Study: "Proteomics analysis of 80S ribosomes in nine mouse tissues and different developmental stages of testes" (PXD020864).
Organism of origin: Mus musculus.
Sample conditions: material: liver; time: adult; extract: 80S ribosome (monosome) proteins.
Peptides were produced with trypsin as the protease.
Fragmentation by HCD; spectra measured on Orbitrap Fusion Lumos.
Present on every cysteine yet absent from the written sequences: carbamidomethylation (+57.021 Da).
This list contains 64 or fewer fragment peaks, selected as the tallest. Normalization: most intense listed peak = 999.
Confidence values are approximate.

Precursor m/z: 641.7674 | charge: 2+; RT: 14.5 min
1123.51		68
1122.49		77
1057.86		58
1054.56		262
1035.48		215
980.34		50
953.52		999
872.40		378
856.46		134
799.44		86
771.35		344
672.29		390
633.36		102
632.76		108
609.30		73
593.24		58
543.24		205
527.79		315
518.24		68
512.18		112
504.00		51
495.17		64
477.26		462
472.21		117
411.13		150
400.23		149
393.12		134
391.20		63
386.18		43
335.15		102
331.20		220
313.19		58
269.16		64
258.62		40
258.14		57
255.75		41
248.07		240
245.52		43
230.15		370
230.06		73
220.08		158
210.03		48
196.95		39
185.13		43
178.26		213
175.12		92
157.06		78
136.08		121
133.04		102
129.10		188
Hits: {"CSYTVEAHCR": "99%"}
Elemental formula: C51H79N17O18S2
Calculated mass: 1281.5230 Da
Intensity explained: 43%
Bond coverage: 9 of 9
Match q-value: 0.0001
Precursor neutral mass: 1281.520 Da
Order taken from the database: none
Assigned peaks:
a1+ 133.04
imm. Y 136.08
y1+ 175.12
a2+ 220.08
b2-H2O+ 230.06
b2+ 248.07
y2+ 335.15
y6++ 386.18
b3-H2O+ 393.12
b3+ 411.13
y3+ 472.21
b4+ 512.18
y8++ 518.24
y4+ 543.24
b5-H2O+ 593.24
precursor-H2O++ 632.76
y5+ 672.29
y6+ 771.35
y7+ 872.40
y8+ 1035.48
y9+ 1122.49